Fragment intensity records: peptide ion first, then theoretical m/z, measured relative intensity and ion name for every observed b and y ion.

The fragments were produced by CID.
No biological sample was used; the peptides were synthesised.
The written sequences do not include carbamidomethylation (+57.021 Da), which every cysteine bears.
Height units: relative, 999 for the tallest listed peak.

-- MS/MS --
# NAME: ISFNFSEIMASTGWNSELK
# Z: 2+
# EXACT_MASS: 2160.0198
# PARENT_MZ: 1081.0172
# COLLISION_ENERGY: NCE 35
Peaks
389.239 = 11 y3
462.235 = 21 b4
476.271 = 75 y4
546.770 = 21 y10(2+)
590.314 = 183 y5
609.303 = 75 b5
696.335 = 21 b6
776.394 = 161 y6
825.378 = 118 b7
833.415 = 580 y7
907.425 = 32 y16(2+)
934.463 = 483 y8
938.462 = 279 b8
980.959 = 64 y17(2+)
1021.495 = 999 y9
1024.475 = 21 y18(2+)
1069.502 = 107 b9
1092.532 = 752 y10
1140.539 = 258 b10
1223.573 = 967 y11
1227.571 = 54 b11
1328.619 = 21 b12
1336.657 = 387 y12
1385.641 = 32 b13
1465.699 = 161 y13
1552.731 = 290 y14
1571.720 = 86 b14
1685.763 = 64 b15
1699.800 = 64 y15
1772.795 = 32 b16
1813.843 = 21 y16
1901.837 = 54 b17

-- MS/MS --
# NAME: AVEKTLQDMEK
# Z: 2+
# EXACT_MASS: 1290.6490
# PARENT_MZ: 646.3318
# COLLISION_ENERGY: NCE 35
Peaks
276.155 = 70 y2
300.155 = 90 b3
385.724 = 40 b7(2+)
407.196 = 450 y3
428.250 = 120 b4
432.710 = 20 y7(2+)
443.237 = 110 b8(2+)
496.758 = 350 y8(2+)
508.758 = 20 b9(2+)
522.223 = 270 y4
529.298 = 160 b5
561.279 = 739 y9(2+)
573.279 = 50 b10(2+)
610.813 = 230 y10(2+)
650.281 = 20 y5
763.365 = 410 y6
770.441 = 90 b7
864.413 = 999 y7
885.468 = 470 b8
992.508 = 270 y8
1016.508 = 90 b9
1121.551 = 240 y9
1145.551 = 230 b10

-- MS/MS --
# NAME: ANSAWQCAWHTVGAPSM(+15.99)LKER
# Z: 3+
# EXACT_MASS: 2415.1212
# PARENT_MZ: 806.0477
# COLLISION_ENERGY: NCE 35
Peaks
273.119 = 25 b3
304.162 = 25 y2
344.156 = 38 b4
346.692 = 13 y5(2+)
390.208 = 13 y6(2+)
432.257 = 38 y3
438.734 = 190 y7(2+)
474.253 = 63 y8(2+)
502.763 = 101 y9(2+)
530.236 = 89 b5
545.341 = 63 y4
552.298 = 38 y10(2+)
602.821 = 76 y11(2+)
606.754 = 51 b10(2+)
657.278 = 101 b11(2+)
658.294 = 63 b6
671.351 = 228 y12(2+)
692.376 = 164 y5
706.812 = 126 b12(2+)
735.323 = 114 b13(2+)
764.390 = 177 y13(2+)
770.841 = 316 b14(2+)
779.408 = 291 y6
799.909 = 25 y14(2+)
818.325 = 38 b7
819.368 = 51 b15(2+)
862.884 = 38 b16(2+)
876.461 = 417 y7
879.924 = 493 y15(2+)
889.362 = 25 b8
936.401 = 114 b17(2+)
943.954 = 645 y16(2+)
947.498 = 76 y8
992.943 = 63 b18(2+)
1004.519 = 480 y9
1036.993 = 999 y17(2+)
1056.991 = 51 b19(2+)
1072.512 = 354 y18(2+)
1075.441 = 38 b9
1103.588 = 63 y10
1116.028 = 443 y19(2+)
1121.512 = 101 b20(2+)
1173.049 = 13 y20(2+)
1204.635 = 38 y11
1212.500 = 25 b10
1341.694 = 13 y12
1412.616 = 38 b12
1469.638 = 13 b13
1540.675 = 25 b14

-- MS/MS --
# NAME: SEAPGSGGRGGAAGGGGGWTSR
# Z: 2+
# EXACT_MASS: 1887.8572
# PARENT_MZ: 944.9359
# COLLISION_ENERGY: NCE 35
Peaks
606.299 = 20 y5
652.316 = 10 y15(2+)
663.321 = 10 y6
680.827 = 20 y16(2+)
720.342 = 10 y7
724.343 = 20 y17(2+)
752.854 = 20 y18(2+)
777.364 = 20 y8
799.369 = 40 b9
801.380 = 110 y19(2+)
814.364 = 10 b20(2+)
834.385 = 40 y9
836.899 = 999 y20(2+)
901.420 = 20 y21(2+)
905.422 = 40 y10
913.412 = 30 b11
976.460 = 20 y11
1033.481 = 20 y12
1055.486 = 20 b13
1090.502 = 80 y13
1226.551 = 20 b16
1283.572 = 10 b17
1340.594 = 10 b18
1714.753 = 20 b21

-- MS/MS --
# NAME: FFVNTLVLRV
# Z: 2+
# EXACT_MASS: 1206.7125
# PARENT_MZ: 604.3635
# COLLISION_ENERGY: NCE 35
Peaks
274.187 = 60 y2
295.144 = 70 b2
387.271 = 60 y3
394.213 = 20 b3
457.295 = 40 y8(2+)
486.340 = 100 y4
508.255 = 60 b4
530.829 = 70 y9(2+)
545.824 = 999 b9(2+)
599.424 = 30 y5
609.303 = 10 b5
700.472 = 50 y6
722.387 = 50 b6
814.515 = 100 y7
821.456 = 30 b7
913.583 = 110 y8
934.540 = 30 b8
1090.641 = 30 b9

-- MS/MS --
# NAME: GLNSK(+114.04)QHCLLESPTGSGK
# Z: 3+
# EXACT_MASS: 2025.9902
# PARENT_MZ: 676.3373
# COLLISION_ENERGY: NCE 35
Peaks
273.648 = 10 y6(2+)
285.156 = 20 b3
348.188 = 50 y4
371.696 = 20 b6(2+)
372.188 = 30 b4
381.685 = 10 y8(2+)
438.227 = 10 y9(2+)
440.225 = 30 b7(2+)
449.235 = 20 y5
494.769 = 20 y10(2+)
520.241 = 50 b8(2+)
546.288 = 290 y6
574.784 = 50 y11(2+)
576.783 = 290 b9(2+)
614.326 = 380 b5
633.320 = 999 y7
643.314 = 170 y12(2+)
697.846 = 330 b11(2+)
707.343 = 140 y13(2+)
741.362 = 210 b12(2+)
742.384 = 70 b6
762.363 = 529 y8
828.412 = 190 y14(2+)
840.412 = 20 b14(2+)
868.923 = 40 b15(2+)
871.928 = 250 y15(2+)
875.447 = 370 y9
879.443 = 60 b7
912.439 = 80 b16(2+)
928.950 = 360 y16(2+)
988.531 = 90 y10
1039.474 = 10 b8
1148.562 = 40 y11

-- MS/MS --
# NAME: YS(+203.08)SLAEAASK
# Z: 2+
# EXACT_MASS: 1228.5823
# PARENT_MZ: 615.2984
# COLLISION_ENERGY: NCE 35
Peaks
234.145 = 110 y2
288.653 = 10 y6(2+)
305.182 = 60 y3
376.219 = 160 y4
388.711 = 50 y8(2+)
454.182 = 190 b2
505.262 = 989 y5
533.767 = 20 y9(2+)
541.214 = 20 b3
576.299 = 569 y6
654.298 = 30 b4
689.383 = 180 y7
776.415 = 999 y8

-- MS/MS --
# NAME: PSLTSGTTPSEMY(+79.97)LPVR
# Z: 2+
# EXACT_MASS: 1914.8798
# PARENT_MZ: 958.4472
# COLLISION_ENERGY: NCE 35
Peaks
298.176 = 10 b3
371.240 = 120 y3
399.224 = 30 b4
484.324 = 80 y4
486.256 = 30 b5
543.277 = 20 b6
586.265 = 10 y9(2+)
644.325 = 20 b7
715.823 = 20 y12(2+)
727.354 = 330 y5
745.373 = 90 b8
809.863 = 40 y14(2+)
842.425 = 10 b9
858.394 = 150 y6
866.405 = 50 y15(2+)
909.921 = 110 y16(2+)
929.457 = 20 b10
987.437 = 10 y7
1058.500 = 30 b11
1074.469 = 90 y8
1171.522 = 999 y9
1189.541 = 30 b12
1272.569 = 200 y10
1373.617 = 70 y11
1430.639 = 120 y12
1432.570 = 60 b13
1517.671 = 110 y13
1545.654 = 60 b14
1618.718 = 40 y14
1741.775 = 20 b16

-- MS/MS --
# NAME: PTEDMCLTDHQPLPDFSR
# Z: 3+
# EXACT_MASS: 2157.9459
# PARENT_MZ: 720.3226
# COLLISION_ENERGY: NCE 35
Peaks
311.153 = 20 y5(2+)
328.150 = 40 b3
409.219 = 180 y3
443.177 = 120 b4
480.251 = 20 y8(2+)
524.246 = 20 y4
548.780 = 170 y9(2+)
574.218 = 50 b5
600.737 = 100 b10(2+)
606.294 = 40 y10(2+)
621.299 = 390 y5
656.818 = 130 y11(2+)
664.766 = 490 b11(2+)
713.360 = 30 y12(2+)
734.383 = 50 y6
769.834 = 170 b13(2+)
793.375 = 160 y13(2+)
818.361 = 10 b14(2+)
831.436 = 999 y7
847.332 = 30 b7
858.895 = 300 y14(2+)
875.874 = 120 b15(2+)
916.409 = 350 y15(2+)
948.380 = 50 b8
949.408 = 60 b16(2+)
959.495 = 60 y8
980.930 = 959 y16(2+)
1031.454 = 549 y17(2+)
1063.407 = 80 b9
1096.553 = 30 y9
1200.466 = 60 b10
1211.580 = 40 y10
1328.525 = 30 b11

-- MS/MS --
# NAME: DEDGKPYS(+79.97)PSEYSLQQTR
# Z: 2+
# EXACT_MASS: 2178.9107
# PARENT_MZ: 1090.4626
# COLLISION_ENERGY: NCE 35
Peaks
360.104 = 10 b3
404.225 = 30 y3
417.125 = 80 b4
532.284 = 90 y4
545.220 = 80 b5
578.713 = 20 b10(2+)
604.799 = 10 y10(2+)
642.273 = 10 b6
645.368 = 70 y5
732.400 = 170 y6
768.282 = 20 b13(2+)
769.830 = 80 y12(2+)
805.336 = 60 b7
818.356 = 60 y13(2+)
824.824 = 10 b14(2+)
882.404 = 30 y14(2+)
895.463 = 230 y7
910.914 = 559 y15(2+)
968.428 = 160 y16(2+)
972.335 = 10 b8
1003.407 = 20 b17(2+)
1024.506 = 200 y8
1032.949 = 999 y17(2+)
1069.387 = 20 b9
1111.538 = 20 y9
1208.591 = 689 y10
1285.462 = 50 b11
1375.589 = 50 y11
1448.525 = 40 b12
1538.652 = 180 y12
1635.705 = 460 y13
1648.641 = 20 b14
1776.700 = 10 b15

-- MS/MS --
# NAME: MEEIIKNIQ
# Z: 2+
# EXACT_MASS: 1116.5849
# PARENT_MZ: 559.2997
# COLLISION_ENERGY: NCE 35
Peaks
260.160 = 122 y2
261.090 = 455 b2
372.702 = 22 b6(2+)
374.203 = 67 y3
390.133 = 455 b3
429.723 = 44 b7(2+)
486.265 = 189 b8(2+)
493.779 = 55 y8(2+)
502.298 = 788 y4
503.217 = 843 b4
615.382 = 999 y5
616.301 = 588 b5
728.466 = 389 y6
744.396 = 89 b6
857.509 = 677 y7
858.439 = 411 b7
971.523 = 988 b8
986.552 = 55 y8

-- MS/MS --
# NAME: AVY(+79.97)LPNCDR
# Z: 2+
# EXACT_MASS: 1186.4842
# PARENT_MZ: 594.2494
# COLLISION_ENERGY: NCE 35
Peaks
171.113 = 10 b2
290.146 = 20 y2
331.140 = 20 y5(2+)
414.142 = 599 b3
450.177 = 40 y3
509.197 = 120 y7(2+)
527.227 = 500 b4
558.731 = 60 y8(2+)
564.219 = 40 y4
624.279 = 10 b5
661.272 = 999 y5
738.322 = 20 b6
774.356 = 589 y6
898.353 = 10 b7
1013.380 = 20 b8
1017.386 = 599 y7